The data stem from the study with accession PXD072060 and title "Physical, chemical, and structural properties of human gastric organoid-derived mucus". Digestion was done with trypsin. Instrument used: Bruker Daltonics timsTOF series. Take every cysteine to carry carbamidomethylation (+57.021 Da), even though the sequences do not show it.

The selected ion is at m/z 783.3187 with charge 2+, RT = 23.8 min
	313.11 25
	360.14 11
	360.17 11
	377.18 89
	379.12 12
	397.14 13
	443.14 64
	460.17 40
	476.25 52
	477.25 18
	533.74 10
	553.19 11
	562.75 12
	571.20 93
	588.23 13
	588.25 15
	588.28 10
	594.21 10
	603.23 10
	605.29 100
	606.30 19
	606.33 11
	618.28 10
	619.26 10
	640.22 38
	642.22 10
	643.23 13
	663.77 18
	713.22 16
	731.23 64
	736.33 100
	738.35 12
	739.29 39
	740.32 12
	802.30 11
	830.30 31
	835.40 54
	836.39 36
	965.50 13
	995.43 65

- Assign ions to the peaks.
    605.29 y5
  736.33 y6
  571.20 b5
  377.18 y3
  995.43 y8
  443.14 b4
  731.23 b6
  835.40 y7
  476.25 y4
  460.17 internal-ESDQ
  830.30 b7
  713.22 b6-H2O
  553.19 b5-H2O
  802.30 a7

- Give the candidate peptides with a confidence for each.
  [Gln->pyro-Glu]-QESDQCVMEVSDR (confident, 99%)

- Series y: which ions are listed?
  y3, y4, y5, y6, y7 and y8.

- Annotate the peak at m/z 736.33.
  It is y6 at m/z 736.33: the last 6 residues (MEVSDR), charge 1+.